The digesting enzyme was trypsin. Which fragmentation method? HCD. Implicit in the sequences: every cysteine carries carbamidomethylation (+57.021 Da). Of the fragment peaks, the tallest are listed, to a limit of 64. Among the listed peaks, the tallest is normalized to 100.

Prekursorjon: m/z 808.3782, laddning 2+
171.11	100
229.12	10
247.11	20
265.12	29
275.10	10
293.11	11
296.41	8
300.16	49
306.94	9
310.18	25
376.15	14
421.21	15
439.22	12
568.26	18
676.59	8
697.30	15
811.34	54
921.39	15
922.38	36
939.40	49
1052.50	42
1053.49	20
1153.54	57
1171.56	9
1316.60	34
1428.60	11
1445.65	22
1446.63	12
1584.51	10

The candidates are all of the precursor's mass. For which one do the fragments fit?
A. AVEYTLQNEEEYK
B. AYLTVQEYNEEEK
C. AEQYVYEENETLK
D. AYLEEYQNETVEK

Option A, AVEYTLQNEEEYK.

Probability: 99%
Explained peaks: 310.18: y2, 439.22: y3, 568.26: y4, 697.30: y5, 811.34: y6, 939.40: y7, 1052.50: y8, 1153.54: y9, 1316.60: y10, 1445.65: y11, 171.11: b2, 300.16: b3, 421.21: y3-H2O, 921.39: y7-H2O, 922.38: y7-NH3, 1428.60: y11-NH3, 229.12: int. VE, 247.11: int. YT-H2O, 265.12: int. YT, 275.10: int. EY-H2O, 293.11: int. EY